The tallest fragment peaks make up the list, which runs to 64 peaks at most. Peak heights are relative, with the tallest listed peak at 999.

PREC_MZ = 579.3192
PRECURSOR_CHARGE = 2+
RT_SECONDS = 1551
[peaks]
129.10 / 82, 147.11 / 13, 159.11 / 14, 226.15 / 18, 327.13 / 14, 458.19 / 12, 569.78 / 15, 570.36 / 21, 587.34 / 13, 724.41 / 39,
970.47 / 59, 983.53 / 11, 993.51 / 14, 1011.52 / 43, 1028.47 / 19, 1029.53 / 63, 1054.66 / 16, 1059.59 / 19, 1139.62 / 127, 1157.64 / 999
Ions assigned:
- precursor, 1157.64
- y1-H2O, 129.10
- b8, 1011.52
- b5, 724.41
- b8-H2O, 993.51
- y1, 147.11
- y8-H2O, 983.53
Possible sequences:
- RLYKYGTEK: 0.90
Elemental formula: C53H84N14O15; Precursor error: -0.2 ppm; Intensity explained: 75%; Bond coverage: 2 of 8; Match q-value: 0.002; Protein match: Partitioning defective 6 homolog beta (PARD6B, Q9BYG5); Protein positions: 159-167; Observed mass: 1156.624 Da; Residues the ladder does not order: R1-Y5, G6-E8

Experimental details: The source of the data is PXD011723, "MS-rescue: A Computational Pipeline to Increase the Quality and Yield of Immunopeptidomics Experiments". Sample origin: Homo sapiens. Undigested sample; no protease applied. Instrument used: Orbitrap Fusion Lumos.